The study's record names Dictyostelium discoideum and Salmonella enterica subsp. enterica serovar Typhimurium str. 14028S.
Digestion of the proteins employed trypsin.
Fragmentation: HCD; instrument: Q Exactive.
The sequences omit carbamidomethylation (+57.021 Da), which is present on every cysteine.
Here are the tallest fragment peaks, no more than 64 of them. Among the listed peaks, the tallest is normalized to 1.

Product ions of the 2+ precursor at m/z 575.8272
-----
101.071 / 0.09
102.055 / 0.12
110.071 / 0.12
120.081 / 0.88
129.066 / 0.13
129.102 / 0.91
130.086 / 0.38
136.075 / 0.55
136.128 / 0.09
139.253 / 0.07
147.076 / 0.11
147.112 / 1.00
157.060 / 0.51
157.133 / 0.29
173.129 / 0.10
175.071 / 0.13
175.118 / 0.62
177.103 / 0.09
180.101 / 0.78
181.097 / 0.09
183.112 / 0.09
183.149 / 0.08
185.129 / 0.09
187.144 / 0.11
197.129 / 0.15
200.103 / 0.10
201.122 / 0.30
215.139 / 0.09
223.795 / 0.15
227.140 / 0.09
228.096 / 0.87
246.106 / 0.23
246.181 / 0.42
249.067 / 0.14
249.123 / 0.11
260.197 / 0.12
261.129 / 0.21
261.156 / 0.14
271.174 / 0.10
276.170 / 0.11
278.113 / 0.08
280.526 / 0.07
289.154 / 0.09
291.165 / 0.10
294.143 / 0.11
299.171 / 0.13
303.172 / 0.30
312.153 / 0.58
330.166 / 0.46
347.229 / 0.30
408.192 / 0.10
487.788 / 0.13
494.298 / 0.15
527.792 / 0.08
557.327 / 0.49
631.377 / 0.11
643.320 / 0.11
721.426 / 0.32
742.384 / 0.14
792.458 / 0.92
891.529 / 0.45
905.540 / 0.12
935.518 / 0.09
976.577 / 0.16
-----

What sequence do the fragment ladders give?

The precursor ion (m/z 575.8272, charge 2+) has a neutral mass of 1149.640 Da.

y series, read from the C-terminus, beginning at water plus a proton (19.018):
y1 147.112: +128.094 = K
y2 260.197: +113.085 = L/I
y3 347.229: +87.032 = S
y4 494.298: +147.069 = F
y6 721.426: +227.128 = a gap that could be A + R, or L/I + N, or Q + V
y7 792.458: +71.032 = A
y8 905.540: +113.082 = L/I
y9 976.577: +71.037 = A
Last y ion to MH+: 174.07 = a mass that would fit S + S

Reading from the N-terminal end, the b series starts at a proton (1.007):
b2 175.071: +174.064 = a mass that would fit S + S
b3 246.106: +71.035 = A

Reading, N- to C-terminus: (174.064 Da)ALA(227.128 Da)FSLK (unresolved stretches are given as masses). Any L could be I.

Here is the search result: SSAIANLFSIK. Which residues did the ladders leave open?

174.064: SS, 174.064 by calculation
227.128: NL, 227.127 by calculation
Whole peptide: calculated 1149.639 Da, measured 1149.640.

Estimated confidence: high
Ions assigned:
* 120.081 = imm F
* 129.102 = y1-H2O
* 130.086 = y1-NH3
* 147.076 = a2
* 147.112 = y1
* 157.060 = b2-H2O
* 175.071 = b2
* 228.096 = b3-H2O
* 246.106 = b3
* 260.197 = y2
* 299.171 = int IAN
* 347.229 = y3
* 494.298 = y4
* 721.426 = y6
* 792.458 = y7
* 905.540 = y8
* 976.577 = y9